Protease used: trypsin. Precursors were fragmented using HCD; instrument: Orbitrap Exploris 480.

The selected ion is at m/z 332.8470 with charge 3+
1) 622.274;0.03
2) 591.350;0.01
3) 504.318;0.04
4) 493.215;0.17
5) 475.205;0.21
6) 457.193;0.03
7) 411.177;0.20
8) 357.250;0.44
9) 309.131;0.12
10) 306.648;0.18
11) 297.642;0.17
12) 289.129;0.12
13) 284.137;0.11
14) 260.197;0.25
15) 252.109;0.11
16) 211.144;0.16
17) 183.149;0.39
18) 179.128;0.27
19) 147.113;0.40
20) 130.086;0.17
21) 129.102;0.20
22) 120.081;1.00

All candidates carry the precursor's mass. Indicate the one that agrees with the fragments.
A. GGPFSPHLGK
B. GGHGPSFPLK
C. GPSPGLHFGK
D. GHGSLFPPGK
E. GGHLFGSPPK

B, GGHGPSFPLK. Match counts for b and y ions: 1 for A, 9 for B, 1 for C, 2 for D and 2 for E.

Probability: 0.99
Peak identities: imm. F at 120.08 | y1-H2O at 129.10 | y1-NH3 at 130.09 | y1 at 147.11 | y3²⁺ at 179.13 | PL-CO internal at 183.15 | PL internal at 211.14 | b3 at 252.11 | y2 at 260.20 | b4 at 309.13 | y3 at 357.25 | b6-H2O at 475.21 | b6 at 493.22 | y4 at 504.32 | y5 at 591.35 | b7-H2O at 622.27